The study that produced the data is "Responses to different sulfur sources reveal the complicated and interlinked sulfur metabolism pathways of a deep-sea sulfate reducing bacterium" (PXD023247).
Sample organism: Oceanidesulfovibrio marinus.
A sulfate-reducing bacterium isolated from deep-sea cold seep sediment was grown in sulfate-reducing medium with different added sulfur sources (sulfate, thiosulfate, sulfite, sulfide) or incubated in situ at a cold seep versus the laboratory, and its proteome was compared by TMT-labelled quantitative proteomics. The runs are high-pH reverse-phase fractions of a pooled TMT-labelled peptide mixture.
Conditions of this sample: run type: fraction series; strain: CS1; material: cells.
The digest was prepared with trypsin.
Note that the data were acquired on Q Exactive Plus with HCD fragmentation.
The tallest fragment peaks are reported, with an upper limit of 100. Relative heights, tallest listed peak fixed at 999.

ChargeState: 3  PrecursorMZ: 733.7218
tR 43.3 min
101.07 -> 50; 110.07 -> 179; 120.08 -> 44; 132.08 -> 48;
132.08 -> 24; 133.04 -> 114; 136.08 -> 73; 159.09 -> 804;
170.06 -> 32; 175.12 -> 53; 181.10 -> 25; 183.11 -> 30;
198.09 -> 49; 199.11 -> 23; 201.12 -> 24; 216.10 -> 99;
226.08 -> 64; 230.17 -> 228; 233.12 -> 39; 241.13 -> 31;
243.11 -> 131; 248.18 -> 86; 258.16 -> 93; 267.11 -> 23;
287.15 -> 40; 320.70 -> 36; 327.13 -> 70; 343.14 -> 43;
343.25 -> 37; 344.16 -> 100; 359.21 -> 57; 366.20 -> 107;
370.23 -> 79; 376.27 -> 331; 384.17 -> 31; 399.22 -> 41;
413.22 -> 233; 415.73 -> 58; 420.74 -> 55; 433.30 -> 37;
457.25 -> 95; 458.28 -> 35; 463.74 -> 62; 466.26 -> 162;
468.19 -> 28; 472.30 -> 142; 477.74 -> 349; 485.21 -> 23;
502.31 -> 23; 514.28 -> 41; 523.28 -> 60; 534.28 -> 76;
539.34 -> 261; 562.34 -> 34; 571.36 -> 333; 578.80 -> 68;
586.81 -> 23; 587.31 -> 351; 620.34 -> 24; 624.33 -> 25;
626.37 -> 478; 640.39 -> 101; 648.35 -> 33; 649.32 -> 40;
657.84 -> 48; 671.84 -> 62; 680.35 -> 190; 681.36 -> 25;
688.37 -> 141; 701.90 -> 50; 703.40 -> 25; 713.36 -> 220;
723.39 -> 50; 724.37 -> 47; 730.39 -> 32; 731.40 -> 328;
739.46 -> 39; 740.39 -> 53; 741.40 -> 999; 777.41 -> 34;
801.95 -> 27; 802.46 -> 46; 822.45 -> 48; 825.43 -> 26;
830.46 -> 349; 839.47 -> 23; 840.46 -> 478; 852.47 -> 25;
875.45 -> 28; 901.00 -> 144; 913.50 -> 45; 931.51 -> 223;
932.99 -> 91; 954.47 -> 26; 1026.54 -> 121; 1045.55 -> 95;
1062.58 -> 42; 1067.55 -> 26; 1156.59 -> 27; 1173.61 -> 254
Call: (tmt)-EIVC(cam)VTNQWVN(deam)SYK(tmt), probability 99%
Modifications: a TMT 6/10/11-plex tag on the N-terminus, carbamidomethylation on C4, deamidation on N11 and a TMT 6/10/11-plex tag on K14; Calculated mass: 2198.1447 Da; Mass error: -0.5 ppm; Matched intensity: 59%; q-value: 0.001; Protein match: Glutamine synthetase (DQK91_03950, A0A6P1ZJN8); Position in protein: 285-298; Residues whose order the peaks leave open: none
Labelled peaks: 101.07 [Imm-Q], 133.04 [Imm-C(cam)], 136.08 [Imm-Y], 159.09 [Imm-W], 183.11 [internal VT-H2O], 198.09 [internal TN-H2O], 201.12 [internal VT], 216.10 [internal TN], 230.17 [tag ion], 243.11 [internal NQ], 344.16 [internal TNQ], 359.21 [b1], 376.27 [y1], 420.74 [y5++], 472.30 [b2], 539.34 [y2], 571.36 [b3], 626.37 [y3], 703.40 [a4], 723.39 [y4-H2O], 724.37 [y4-NH3], 731.40 [b4], 741.40 [y4], 802.46 [a5], 822.45 [y5-H2O], 830.46 [b5], 840.46 [y5], 913.50 [b6-H2O], 931.51 [b6], 1026.54 [y6], 1045.55 [b7], 1156.59 [b8-NH3], 1173.61 [b8]